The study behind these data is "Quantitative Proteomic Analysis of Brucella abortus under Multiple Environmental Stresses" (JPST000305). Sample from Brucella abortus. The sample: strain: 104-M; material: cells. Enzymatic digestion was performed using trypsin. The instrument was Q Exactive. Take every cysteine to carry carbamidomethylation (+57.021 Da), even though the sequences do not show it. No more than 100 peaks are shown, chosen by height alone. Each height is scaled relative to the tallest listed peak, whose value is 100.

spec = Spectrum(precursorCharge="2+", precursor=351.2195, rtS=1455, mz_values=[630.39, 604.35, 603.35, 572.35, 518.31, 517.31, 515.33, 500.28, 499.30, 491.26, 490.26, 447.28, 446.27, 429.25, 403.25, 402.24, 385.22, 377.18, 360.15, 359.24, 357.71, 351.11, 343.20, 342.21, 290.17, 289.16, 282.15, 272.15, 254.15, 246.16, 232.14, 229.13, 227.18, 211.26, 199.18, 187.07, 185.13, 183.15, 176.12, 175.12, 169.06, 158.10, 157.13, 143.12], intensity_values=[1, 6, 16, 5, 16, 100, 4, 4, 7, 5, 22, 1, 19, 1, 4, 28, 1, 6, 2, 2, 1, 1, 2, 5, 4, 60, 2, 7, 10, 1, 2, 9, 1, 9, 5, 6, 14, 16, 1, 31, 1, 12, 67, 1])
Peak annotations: [(175.12, "y1+"), (246.16, "y2+"), (359.24, "y3+"), (446.27, "y4+"), (517.31, "y5+"), (630.39, "y6+"), (185.13, "b2+"), (343.20, "b4+"), (229.13, "y2-NH3+"), (429.25, "y4-NH3+"), (499.30, "y5-H2O+"), (500.28, "y5-NH3+"), (157.13, "a2+"), (342.21, "p-H2O++"), (176.12, "y1+ 13C"), (447.28, "y4+ 13C"), (518.31, "y5+ 13C")]
Putative peptide: AIASLAR [0.60]; else ALASIAR [0.35]
Neutral mass: 700.424 Da
Likely co-fragmented peptide: EGLIGGR (2+, m/z 351.20): b2+ 187.07, y2+ 232.14, y3+ 289.16, y4+ 402.24, y5+ 515.33, y6+ 572.35